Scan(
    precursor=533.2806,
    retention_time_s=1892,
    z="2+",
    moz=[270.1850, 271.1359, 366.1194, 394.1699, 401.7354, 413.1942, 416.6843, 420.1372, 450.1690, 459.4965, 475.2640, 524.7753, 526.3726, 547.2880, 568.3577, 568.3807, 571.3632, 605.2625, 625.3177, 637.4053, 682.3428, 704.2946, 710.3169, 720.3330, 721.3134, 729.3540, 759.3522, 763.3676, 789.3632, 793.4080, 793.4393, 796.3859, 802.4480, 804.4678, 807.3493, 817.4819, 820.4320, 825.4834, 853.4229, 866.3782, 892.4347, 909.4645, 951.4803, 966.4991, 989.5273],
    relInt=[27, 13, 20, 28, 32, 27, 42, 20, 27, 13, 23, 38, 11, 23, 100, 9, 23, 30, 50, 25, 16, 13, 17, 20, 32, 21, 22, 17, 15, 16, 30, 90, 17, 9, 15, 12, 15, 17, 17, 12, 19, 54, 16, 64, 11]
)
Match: VGINGDYTVK
Confidence: 0.99
Runners-up: none in contention
Calculated mass: 1064.5502 Da; Explained intensity: 31%; Bonds covered: 5 of 9; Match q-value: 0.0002; Order taken from the database: D6-K10
Interpreted peaks: 270.1850 is b3+, 524.7753 is p-NH3++, 625.3177 is y5+, 682.3428 is y6+, 796.3859 is y7+, 892.4347 is y8-NH3+, 909.4645 is y8+, 966.4991 is y9+

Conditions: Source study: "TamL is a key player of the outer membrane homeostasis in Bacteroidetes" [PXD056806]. Sample origin: Flavobacterium johnsoniae. Sample conditions: medium: CYE medium. Proteolysis was carried out with trypsin. These spectra were measured on timsTOF Pro.